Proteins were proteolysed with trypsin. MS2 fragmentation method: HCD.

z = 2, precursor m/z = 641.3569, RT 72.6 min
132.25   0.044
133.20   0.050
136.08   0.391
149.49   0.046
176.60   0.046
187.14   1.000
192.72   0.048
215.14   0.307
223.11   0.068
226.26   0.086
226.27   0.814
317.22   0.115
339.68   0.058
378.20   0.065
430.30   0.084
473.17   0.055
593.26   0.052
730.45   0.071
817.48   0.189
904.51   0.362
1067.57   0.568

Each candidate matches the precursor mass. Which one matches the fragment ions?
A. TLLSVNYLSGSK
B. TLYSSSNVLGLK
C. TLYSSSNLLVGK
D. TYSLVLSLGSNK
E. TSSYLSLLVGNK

Option B: TLYSSSNVLGLK. Matching b and y ions: 4 for A, 8 for B, 6 for C, 1 for D and 1 for E.

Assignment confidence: very strong, 99%
Peak labels:
| m/z | ion |
|---|---|
| 136.08 | immonium Y |
| 187.14 | a2 |
| 215.14 | b2 |
| 317.22 | y3 |
| 378.20 | b3 |
| 430.30 | y4 |
| 730.45 | y7 |
| 817.48 | y8 |
| 904.51 | y9 |
| 1067.57 | y10 |